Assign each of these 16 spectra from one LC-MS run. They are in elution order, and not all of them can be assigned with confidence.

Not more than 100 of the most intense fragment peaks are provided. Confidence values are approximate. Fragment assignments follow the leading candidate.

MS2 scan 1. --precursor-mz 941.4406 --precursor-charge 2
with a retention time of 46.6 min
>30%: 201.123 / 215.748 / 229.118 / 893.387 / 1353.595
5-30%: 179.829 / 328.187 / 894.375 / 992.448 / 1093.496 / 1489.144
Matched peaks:
a2 201.123
b2 229.118
b3 328.187
y9 893.387
y10 992.448
y11 1093.496
y13 1353.595
Top candidate: EVVSNPYTVGETASN(deam)GEK (favoured, 75%); other (outside chance, 25%)
Observed mass: 1880.867 Da

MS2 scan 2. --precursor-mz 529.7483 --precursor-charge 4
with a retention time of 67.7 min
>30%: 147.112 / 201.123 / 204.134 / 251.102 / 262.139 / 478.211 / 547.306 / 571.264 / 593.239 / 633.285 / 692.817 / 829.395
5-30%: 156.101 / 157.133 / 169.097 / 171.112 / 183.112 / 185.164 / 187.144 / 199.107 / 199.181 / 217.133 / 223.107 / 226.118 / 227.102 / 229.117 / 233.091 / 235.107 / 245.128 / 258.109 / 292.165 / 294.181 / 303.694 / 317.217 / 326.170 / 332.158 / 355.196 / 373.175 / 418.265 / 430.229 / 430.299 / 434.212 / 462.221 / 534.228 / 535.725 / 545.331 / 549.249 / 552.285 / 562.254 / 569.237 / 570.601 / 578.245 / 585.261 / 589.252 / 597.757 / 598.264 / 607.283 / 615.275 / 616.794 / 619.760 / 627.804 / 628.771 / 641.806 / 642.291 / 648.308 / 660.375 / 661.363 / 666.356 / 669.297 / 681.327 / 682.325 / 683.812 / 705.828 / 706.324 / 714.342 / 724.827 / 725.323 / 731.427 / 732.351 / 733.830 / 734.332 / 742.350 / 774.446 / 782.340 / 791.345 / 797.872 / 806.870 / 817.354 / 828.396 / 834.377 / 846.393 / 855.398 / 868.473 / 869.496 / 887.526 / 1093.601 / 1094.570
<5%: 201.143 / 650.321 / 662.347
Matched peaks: none
Top candidate: unidentified
Observed mass: 2114.964 Da

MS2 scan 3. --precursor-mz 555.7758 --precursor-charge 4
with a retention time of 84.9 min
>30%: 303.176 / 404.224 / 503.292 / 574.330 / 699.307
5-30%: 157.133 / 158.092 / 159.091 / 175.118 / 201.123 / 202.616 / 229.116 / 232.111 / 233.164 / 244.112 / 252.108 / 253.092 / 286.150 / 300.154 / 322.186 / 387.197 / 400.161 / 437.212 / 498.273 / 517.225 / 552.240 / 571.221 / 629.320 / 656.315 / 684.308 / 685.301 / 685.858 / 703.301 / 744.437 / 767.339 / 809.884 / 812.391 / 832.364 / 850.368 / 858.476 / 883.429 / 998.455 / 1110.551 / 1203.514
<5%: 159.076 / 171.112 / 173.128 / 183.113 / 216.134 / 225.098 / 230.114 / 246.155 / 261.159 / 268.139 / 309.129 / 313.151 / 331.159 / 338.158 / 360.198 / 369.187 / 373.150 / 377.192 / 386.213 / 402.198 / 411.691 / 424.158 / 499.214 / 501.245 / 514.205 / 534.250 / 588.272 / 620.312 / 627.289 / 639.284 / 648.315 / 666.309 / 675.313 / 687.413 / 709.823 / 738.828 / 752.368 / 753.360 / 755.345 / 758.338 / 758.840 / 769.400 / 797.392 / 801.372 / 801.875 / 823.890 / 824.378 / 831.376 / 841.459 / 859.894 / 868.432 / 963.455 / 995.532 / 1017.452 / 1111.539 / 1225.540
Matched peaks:
y1-NH3 158.092
int. TG 159.076
W immonium 159.091
int. GI 171.112
int. VT-CO 173.128
y1 175.118
int. VT-H2O 183.113
int. VT 201.123
y4^2 202.616
int. SK 216.134
int. DH-CO 225.098
int. TGA 230.114
int. FL-CO 233.164
y2 246.155
int. HN 252.108
int. DH 253.092
int. FL 261.159
y3-NH3 286.150
y3 303.176
int. HNG 309.129
b3-H2O 313.151
b3 331.159
int. GEW 373.150
y4-H2O 386.213
y4-NH3 387.197
int. FDH 400.161
int. SKGE 402.198
y4 404.224
int. DHNG 424.158
y10^2 498.273
b5-H2O 499.214
int. KGEW 501.245
y5 503.292
int. FDHN 514.205
b5 517.225
y6 574.330
y12-H2O^2 620.312
y12^2 629.320
y13^2 685.858
y7 687.413
b6 703.301
b12^2 738.828
y8 744.437
b13-H2O^2 758.338
b13-H2O^2 isotope 758.840
b13^2 767.339
b14^2 823.890
b7-H2O 832.364
y9-NH3 841.459
b7 850.368
y9 858.476
b8 963.455
y10 995.532
y11 1110.551
b10 1225.540
Top candidate: N(deam)SKGEWFLFDHNGIAVTGAR (secure, 99%)
Chemical formula: C100H146N28O30
Intensity explained: 66%
Bonds covered: 16 of 19
Observed mass: 2219.074 Da

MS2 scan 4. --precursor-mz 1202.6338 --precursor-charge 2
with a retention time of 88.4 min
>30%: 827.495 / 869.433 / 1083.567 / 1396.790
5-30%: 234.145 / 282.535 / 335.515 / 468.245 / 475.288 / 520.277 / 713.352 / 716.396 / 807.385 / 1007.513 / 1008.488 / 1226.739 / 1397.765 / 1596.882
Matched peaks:
y2 234.145
y4 468.245
b4 520.277
b7 807.385
y8 869.433
b9 1007.513
y10 1083.567
y15 1596.882
Top candidate: LYKDSEATVSLLTITSNVAYSK with an M+1 precursor (probable, 90%)
Chemical formula: C107H175N25O37
Intensity explained: 45%
Bonds covered: 7 of 21
From protein: Formate acetyltransferase (pfl, Q59934)
Observed mass: 2403.253 Da (M+1 peak)

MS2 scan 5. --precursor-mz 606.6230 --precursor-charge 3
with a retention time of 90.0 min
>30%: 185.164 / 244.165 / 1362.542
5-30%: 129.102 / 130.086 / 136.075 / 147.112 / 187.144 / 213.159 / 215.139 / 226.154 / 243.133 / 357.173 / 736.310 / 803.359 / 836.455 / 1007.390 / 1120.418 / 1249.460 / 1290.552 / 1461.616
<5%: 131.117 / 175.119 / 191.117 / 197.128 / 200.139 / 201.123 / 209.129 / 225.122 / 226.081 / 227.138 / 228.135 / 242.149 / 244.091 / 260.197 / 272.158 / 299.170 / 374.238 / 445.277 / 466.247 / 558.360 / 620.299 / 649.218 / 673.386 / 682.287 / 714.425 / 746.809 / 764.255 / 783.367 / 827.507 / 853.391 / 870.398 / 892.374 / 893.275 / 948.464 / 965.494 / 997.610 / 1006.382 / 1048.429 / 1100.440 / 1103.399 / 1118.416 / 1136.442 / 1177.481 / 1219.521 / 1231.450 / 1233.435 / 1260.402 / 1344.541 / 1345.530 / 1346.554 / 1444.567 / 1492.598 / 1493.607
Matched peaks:
y1-H2O 129.102
y1-NH3 130.086
Y immonium 136.075
y1 147.112
a2 185.164
int. NL-CO 200.139
b2 213.159
int. IE-CO 215.139
int. IE-H2O 225.122
int. EN-H2O 226.081
y2-H2O 226.154
y2-NH3 227.138
int. NL 228.135
int. IE 243.133
int. EN 244.091
y2 244.165
int. IEN 357.173
y5 620.299
y11^2 682.287
y12^2 746.809
y6 783.367
y13^2 803.359
y7 870.398
b8 948.464
y8 1007.390
y9 1136.442
y11-NH3 1346.554
y12 1492.598
y12 isotope 1493.607
Top candidate: LVIENLEDSYNFDPK + a sodium ion in place of a proton (+21.982 Da) (site open) (probable, 90%)
From protein: Aldehyde-alcohol dehydrogenase (adhE, A0AAX1K2M4)
Observed mass: 1816.847 Da

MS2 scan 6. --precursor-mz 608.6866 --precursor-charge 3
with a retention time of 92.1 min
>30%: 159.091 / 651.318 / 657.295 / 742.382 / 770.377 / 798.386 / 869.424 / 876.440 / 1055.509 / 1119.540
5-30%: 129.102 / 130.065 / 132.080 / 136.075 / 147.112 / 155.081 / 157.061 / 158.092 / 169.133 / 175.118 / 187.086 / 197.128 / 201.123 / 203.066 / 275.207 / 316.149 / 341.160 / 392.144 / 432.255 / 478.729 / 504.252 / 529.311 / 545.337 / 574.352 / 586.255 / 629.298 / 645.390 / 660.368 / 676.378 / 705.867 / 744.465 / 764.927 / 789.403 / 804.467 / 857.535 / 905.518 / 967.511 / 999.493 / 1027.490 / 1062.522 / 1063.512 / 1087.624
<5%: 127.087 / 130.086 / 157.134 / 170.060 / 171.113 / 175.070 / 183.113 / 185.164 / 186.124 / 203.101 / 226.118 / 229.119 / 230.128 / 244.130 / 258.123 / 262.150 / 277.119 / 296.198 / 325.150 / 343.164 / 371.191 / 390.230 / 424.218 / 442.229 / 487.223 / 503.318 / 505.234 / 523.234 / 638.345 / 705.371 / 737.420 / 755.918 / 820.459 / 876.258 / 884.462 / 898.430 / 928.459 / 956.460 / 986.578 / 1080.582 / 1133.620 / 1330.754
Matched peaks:
y1-H2O 129.102
y1-NH3 130.086
y1 147.112
a2 169.133
b2 197.128
y2 275.207
b3 296.198
y3 390.230
y4 503.318
y5 574.352
b7 638.345
y6 645.390
b8 737.420
y7 744.465
y15-H2O^2 755.918
y15^2 764.927
b9-H2O 820.459
y8 857.535
b10 967.511
y9 986.578
b11 1080.582
y10 1087.624
y13 1330.754
Top candidate: VPVPTGSVTELVAALDKK (favoured, 75%); other (outside chance, 25%)
Observed mass: 1823.038 Da

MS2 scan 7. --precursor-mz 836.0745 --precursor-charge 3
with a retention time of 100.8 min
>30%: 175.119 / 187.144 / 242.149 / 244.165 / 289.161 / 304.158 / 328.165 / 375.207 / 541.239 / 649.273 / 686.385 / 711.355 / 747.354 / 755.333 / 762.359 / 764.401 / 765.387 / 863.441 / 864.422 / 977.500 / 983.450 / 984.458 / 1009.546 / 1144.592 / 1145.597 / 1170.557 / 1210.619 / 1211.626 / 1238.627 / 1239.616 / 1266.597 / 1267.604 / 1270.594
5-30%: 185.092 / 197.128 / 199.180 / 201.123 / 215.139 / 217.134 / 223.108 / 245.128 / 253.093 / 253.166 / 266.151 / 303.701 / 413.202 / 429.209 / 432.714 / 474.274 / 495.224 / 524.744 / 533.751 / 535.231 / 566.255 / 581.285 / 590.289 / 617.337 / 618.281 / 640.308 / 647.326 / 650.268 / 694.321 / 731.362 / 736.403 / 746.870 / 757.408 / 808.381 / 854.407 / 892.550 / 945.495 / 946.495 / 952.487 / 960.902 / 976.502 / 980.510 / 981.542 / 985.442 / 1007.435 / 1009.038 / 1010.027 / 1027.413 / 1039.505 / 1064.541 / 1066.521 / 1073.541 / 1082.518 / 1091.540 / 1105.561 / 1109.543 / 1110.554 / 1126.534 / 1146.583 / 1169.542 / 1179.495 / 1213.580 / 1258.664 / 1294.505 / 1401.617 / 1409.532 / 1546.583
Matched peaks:
y2 244.165
b2 253.093
y3 375.207
b8^2 432.714
y4 474.274
b4 495.224
b5 566.255
b12^2 647.326
b6 694.321
b7-H2O 747.354
b8 864.422
y8 952.487
b9 977.500
y9 1039.505
b20^2 1066.521
b10 1105.561
y10 1126.534
y11 1213.580
y12 1270.594
y13 1401.617
Top candidate: N(deam)HELAQAVIQMGSSSDYTVVMPK (secure, 98%)
Chemical formula: C107H172N28O37S2
Intensity explained: 19%
Bonds covered: 15 of 22
From protein: Maltose/maltodextrin ABC transporter, sugar-binding protein MalX (malX, Q8DT28)
Observed mass: 2505.202 Da

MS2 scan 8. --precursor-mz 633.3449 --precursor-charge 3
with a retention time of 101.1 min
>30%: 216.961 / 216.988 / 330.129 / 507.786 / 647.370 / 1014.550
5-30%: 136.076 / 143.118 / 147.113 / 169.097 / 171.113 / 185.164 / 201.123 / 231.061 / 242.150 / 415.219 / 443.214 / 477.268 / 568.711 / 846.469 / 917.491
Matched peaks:
int. GI-CO 143.118
y1 147.113
int. PA 169.097
int. GI 171.113
b2 231.061
int. GIA 242.150
b3 330.129
y9-NH3^2 415.219
b4 443.214
y5 477.268
y11^2 507.786
y7 647.370
y9 846.469
y10 917.491
y11 1014.550
Top candidate: N(deam)DVLVGIATPAAQGLASATK (probable, 85%); other (outside chance, 15%)
Chemical formula: C82H140N22O29
Intensity explained: 73%
Bonds covered: 9 of 19
From protein: ABC transporter substrate-binding protein (IGS65_001420, A0AAX1K2Z9)
Observed mass: 1897.013 Da

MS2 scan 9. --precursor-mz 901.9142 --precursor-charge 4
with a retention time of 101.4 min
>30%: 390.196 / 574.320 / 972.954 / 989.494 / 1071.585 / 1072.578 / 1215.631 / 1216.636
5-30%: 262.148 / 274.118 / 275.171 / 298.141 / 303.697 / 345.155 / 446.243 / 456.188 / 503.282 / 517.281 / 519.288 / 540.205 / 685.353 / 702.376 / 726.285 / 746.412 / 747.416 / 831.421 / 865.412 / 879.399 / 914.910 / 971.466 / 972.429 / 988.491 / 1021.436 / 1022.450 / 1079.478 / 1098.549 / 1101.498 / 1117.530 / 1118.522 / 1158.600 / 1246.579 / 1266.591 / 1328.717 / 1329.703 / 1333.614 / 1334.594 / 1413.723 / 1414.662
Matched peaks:
y3 275.171
int. TGW 345.155
y4 390.196
y5 503.282
b5 540.205
y6 574.320
y7-NH3 685.353
y7 702.376
b6 726.285
y8 831.421
b15^2 879.399
b16^2 914.910
y10-H2O 971.466
b17^2 972.429
y10 989.494
b9-H2O 1021.436
b9-NH3 1022.450
b19^2 1079.478
y11-NH3 1101.498
y11 1118.522
b11 1266.591
y13 1334.594
Top candidate: HGESEWNKANLFTGWADVDLSEEGTQ(deam)QAIDAGK (probable, 90%)
Chemical formula: C156H230N42O57
Intensity explained: 39%
Bonds covered: 16 of 32
From protein: 2,3-bisphosphoglycerate-dependent phosphoglycerate mutase (gpmA, P59161)
Observed mass: 3603.628 Da

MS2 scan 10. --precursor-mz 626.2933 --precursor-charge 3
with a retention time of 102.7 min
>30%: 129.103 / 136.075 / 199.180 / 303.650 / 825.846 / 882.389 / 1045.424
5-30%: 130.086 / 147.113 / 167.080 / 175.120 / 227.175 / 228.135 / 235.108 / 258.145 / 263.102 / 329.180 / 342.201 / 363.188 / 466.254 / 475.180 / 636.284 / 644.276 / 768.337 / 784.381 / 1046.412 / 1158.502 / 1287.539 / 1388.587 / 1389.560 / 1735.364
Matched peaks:
y1-H2O 129.103
y1-NH3 130.086
y1 147.113
a2 199.180
b2 227.175
int. DF-CO 235.108
y2-H2O 258.145
int. DF 263.102
b3 342.201
y3 363.188
y12^2 644.276
y14^2 768.337
y15^2 825.846
y16^2 882.389
y10 1045.424
y11 1158.502
y12 1287.539
y13 1388.587
Top candidate: ILDFTELGQAMASDSEK and a sodium ion in place of a proton (+21.982 Da), position not fixed by the fragments (probable, 90%)
From protein: ABC transporter ATP-binding protein (IGS65_006010, A0AAX1K0F5)
Observed mass: 1875.858 Da

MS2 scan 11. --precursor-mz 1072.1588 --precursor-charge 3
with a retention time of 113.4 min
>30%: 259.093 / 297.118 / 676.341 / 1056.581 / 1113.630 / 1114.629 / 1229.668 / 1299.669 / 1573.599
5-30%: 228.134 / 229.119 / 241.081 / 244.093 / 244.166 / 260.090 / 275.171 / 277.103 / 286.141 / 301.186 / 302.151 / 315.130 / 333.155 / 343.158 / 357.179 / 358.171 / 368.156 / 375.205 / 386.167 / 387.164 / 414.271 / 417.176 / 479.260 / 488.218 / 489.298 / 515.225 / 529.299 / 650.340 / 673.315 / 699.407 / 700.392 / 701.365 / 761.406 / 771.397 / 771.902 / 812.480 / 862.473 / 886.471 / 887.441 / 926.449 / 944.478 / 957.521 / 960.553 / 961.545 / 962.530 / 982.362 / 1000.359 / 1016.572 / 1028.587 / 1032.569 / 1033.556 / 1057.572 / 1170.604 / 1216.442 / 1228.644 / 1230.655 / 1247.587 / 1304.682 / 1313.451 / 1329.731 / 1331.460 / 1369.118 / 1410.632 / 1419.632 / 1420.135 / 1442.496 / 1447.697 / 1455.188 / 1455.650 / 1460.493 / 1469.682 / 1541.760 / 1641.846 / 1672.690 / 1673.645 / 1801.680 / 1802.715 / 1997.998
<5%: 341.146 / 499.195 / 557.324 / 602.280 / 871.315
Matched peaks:
int. GVA 228.134
b2 229.119
int. GSD 260.090
y3 275.171
int. DGVA 343.158
b3-H2O 358.171
y5 489.298
y12-H2O^2 557.324
y8 761.406
y9 862.473
y10 961.545
y11 1032.569
y12-H2O 1113.630
y12-NH3 1114.629
y27-H2O^2 1410.632
y27^2 1419.632
y27^2 isotope 1420.135
Top candidate: DIFATDSQNN(deam)WYYFGSDGVAVTGSQTIAGK with an M+1 precursor (outside chance, 35%); DIFATDSQN(deam)NWYYFGSDGVAVTGSQTIAGK with an M+1 precursor (outside chance, 35%); DIFATDSQ(deam)NNWYYFGSDGVAVTGSQTIAGK with an M+1 precursor (outside chance, 10%); DIFATDSQNNWYYFGSDGVAVTGSQTIAGK with an M+2 precursor (outside chance, 5%)
The 1 Da shift has two readings: isotope or deamidation.
From protein: dextransucrase (gtfD, M4JD16)
Observed mass: 3213.455 Da (M+1 peak)

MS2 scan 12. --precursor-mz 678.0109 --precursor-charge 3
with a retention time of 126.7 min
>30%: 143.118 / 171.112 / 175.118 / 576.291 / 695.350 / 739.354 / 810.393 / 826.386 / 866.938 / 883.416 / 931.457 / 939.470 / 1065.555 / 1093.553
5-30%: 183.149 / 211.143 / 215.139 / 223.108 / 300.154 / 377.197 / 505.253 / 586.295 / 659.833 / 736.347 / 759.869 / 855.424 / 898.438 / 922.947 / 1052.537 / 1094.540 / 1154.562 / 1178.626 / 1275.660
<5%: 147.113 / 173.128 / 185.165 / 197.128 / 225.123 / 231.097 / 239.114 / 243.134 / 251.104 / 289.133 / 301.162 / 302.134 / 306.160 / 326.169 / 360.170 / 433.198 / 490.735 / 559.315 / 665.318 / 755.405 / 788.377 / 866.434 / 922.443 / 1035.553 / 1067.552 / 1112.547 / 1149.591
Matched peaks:
a2 143.118
b2 171.112
y1 175.118
int. PI-CO 183.149
int. LT-H2O 197.128
int. PI 211.143
int. LT 215.139
int. SY-CO 223.108
int. IE-H2O 225.123
int. IE 243.134
int. SY 251.104
y2-NH3 289.133
b3 300.154
y2 306.160
y3-NH3 360.170
y3 377.197
y4 505.253
y5 576.291
b6 665.318
b7 736.347
y6 739.354
y13^2 759.869
y14^2 810.393
y7 826.386
a8 855.424
y15^2 866.938
b8 883.416
y8-NH3 922.443
y16-NH3^2 922.947
y16^2 931.457
y8 939.470
a10 1065.555
b10 1093.553
b12-H2O 1275.660
Top candidate: GIELTEAFPIISYAQAMR and a sodium ion in place of a proton (+21.982 Da), position not fixed by the fragments (probable, 90%)
From protein: Aspartate--tRNA(Asp/Asn) ligase (aspS1, Q8DSG3)
Observed mass: 2031.011 Da

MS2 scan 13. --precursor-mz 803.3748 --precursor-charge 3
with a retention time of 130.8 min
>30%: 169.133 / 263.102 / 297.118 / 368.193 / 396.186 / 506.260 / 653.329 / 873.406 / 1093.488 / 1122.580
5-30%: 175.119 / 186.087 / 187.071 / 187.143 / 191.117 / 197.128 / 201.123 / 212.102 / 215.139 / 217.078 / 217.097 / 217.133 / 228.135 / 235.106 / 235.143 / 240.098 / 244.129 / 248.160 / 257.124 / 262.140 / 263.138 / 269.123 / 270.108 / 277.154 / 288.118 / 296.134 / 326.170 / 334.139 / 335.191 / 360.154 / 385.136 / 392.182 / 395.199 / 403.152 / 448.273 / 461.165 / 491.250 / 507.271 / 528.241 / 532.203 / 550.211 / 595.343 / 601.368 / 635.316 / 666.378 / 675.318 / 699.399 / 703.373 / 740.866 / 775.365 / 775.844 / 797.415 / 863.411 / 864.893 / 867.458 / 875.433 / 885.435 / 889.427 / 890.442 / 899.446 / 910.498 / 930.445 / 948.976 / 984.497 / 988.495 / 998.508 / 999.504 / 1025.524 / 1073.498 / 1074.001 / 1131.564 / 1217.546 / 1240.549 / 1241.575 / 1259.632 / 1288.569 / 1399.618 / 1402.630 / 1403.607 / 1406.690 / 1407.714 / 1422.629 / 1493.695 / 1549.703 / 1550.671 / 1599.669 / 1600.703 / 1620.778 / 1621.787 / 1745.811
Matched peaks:
a2 235.106
y2-H2O 244.129
y2 262.140
b2 263.102
int. ASE-H2O 270.108
int. ASE 288.118
b3 334.139
int. DFP 360.154
y3-NH3 392.182
y4 506.260
b5-H2O 532.203
b5 550.211
y5-H2O 635.316
y5 653.329
y13^2 775.365
y15-NH3^2 864.893
y15^2 873.406
b9-H2O 988.495
y19^2 1073.498
y19^2 isotope 1074.001
y10 1217.546
y11 1288.569
b13 1399.618
y12 1402.630
y13 1549.703
y15 1745.811
Top candidate: FDASEIPVFNAGEIQDFPFDK with a sodium ion in place of a proton (+21.982 Da); the site is not settled (probable, 90%)
From protein: 3-oxoacyl-[acyl-carrier-protein] synthase 2 (fabF, A0AAX1K2D4)
Observed mass: 2407.103 Da

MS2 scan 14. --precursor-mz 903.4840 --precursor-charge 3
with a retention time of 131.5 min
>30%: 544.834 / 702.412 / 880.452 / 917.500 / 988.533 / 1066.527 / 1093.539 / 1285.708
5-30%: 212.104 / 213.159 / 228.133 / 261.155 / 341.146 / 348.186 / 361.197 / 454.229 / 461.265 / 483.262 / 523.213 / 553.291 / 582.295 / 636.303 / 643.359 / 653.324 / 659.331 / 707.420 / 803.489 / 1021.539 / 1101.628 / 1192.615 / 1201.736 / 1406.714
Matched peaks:
int. IV 213.159
int. NI 228.133
y2 261.155
int. PEN 341.146
y3 348.186
int. PENI 454.229
y4 461.265
b6-NH3 523.213
b7-NH3 636.303
y13^2 643.359
b7 653.324
y7 702.412
b9 880.452
y9 917.500
y10 988.533
b10 1066.527
y11 1101.628
y13 1285.708
Top candidate: AGAPENIVQWIEIPSIANTGALISNK with an M+2 precursor (probable, 90%)
Chemical formula: C121H196N32O38
Intensity explained: 64%
Bonds covered: 11 of 25
From protein: Aldehyde-alcohol dehydrogenase (adhE, A0AAX1K2M4)
Observed mass: 2707.430 Da (M+2 peak)

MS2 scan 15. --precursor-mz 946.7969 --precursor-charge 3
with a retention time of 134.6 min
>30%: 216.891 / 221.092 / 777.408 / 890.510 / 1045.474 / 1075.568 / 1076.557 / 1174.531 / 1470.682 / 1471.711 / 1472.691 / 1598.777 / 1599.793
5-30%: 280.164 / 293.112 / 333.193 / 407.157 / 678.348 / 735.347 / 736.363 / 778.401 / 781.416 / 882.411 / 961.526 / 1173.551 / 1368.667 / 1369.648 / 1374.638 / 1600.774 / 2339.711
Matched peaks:
int. GY 221.092
int. YE 293.112
y2 333.193
int. NYE 407.157
b6 678.348
y5 735.347
y11^2 736.363
b7 777.408
y6 882.411
b8 890.510
b9 961.526
y7 1045.474
b10 1075.568
y8 1174.531
y10 1374.638
y11 1471.711
Top candidate: KGYVTEVLANYEPSLQ(deam)YFSEWWK (probable, 95%)
Chemical formula: C136H188N28O39
Intensity explained: 51%
Bonds covered: 12 of 22
From protein: Glucose-6-phosphate isomerase (pgi, Q9X670)
Observed mass: 2837.369 Da

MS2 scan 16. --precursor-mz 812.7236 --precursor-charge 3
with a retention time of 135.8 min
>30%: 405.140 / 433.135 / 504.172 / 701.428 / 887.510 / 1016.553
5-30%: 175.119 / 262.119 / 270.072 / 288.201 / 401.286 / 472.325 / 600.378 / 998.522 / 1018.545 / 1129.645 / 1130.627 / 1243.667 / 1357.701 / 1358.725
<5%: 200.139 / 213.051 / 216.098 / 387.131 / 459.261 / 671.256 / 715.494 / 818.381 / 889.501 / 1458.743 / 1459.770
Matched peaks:
y1 175.119
b2 213.051
int. NT 216.098
int. FN 262.119
b3 270.072
y2 288.201
y3 401.286
a4 405.140
b4 433.135
y4 472.325
b5 504.172
y5 600.378
y6 701.428
y7 887.510
y8 1016.553
y9 1129.645
y10 1243.667
y11 1357.701
Top candidate: DN(-nh3)GYAVGGFNTNNLEWTQAILR (favoured, 70%); other (outside chance, 30%)
Observed mass: 2435.149 Da

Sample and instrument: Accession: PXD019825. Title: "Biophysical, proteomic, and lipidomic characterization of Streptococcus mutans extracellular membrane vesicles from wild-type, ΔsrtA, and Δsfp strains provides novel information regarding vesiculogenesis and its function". Sample species: Streptococcus mutans serotype C. The proteins underwent trypsin digestion. The measurements were made on Q Exactive HF.